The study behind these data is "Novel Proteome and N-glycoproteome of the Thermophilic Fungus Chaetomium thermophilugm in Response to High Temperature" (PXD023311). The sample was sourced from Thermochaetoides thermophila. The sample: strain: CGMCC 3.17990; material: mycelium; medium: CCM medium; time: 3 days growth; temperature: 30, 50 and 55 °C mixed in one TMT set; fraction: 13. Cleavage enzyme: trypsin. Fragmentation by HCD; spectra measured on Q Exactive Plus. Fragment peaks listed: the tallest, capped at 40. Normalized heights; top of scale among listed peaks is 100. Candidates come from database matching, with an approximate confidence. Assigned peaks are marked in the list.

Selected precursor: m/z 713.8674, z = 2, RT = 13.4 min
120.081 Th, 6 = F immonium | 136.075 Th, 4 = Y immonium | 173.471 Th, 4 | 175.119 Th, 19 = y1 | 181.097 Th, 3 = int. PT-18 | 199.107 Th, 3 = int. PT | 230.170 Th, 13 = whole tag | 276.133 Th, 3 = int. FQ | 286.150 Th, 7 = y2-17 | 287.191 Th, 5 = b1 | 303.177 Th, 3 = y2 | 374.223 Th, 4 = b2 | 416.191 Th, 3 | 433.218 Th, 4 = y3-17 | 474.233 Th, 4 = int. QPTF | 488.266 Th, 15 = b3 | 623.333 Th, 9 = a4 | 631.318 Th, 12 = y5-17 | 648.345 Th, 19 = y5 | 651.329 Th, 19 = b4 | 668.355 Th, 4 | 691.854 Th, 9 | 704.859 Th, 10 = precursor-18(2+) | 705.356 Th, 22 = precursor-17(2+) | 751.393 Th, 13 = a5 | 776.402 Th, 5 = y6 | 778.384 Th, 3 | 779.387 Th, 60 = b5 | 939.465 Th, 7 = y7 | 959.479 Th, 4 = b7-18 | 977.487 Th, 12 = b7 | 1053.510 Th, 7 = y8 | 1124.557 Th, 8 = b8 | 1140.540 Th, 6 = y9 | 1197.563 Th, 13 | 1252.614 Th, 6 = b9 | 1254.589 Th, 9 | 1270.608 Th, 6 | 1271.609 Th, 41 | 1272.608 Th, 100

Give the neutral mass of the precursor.
The calculation (m/z − 1.00728) × 2 returns 1425.720 Da.

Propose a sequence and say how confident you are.
[+229.1629]-GSNYQPTFQR
Match confidence: 0.99